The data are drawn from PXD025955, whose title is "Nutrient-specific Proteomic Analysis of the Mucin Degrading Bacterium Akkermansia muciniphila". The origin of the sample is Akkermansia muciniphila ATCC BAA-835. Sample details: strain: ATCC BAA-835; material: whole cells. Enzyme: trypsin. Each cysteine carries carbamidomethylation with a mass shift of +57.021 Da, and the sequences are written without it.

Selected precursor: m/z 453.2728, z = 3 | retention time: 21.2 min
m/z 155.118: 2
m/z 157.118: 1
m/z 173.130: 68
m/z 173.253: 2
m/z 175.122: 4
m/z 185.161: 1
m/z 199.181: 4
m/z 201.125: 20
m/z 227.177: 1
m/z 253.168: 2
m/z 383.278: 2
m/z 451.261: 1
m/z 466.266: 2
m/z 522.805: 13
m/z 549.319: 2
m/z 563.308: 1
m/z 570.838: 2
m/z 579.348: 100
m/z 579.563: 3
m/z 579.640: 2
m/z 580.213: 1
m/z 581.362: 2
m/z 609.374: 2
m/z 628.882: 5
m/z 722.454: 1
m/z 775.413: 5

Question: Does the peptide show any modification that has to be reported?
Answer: None.

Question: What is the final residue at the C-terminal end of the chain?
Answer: R, that is, arginine.

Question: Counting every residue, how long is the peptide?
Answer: Residues: 11.

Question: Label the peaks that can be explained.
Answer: 175.122: y1; 549.319: y4; 775.413: y6; 466.266: y7++; 522.805: y8++; 579.348: y9++; 628.882: y10++; 201.125: b2; 570.838: y9-NH3++; 173.130: a2; 199.181: internal LL-CO; 227.177: internal LL; 383.278: internal LLR

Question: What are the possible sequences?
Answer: TVLLRPELFNR
Match probability: 0.99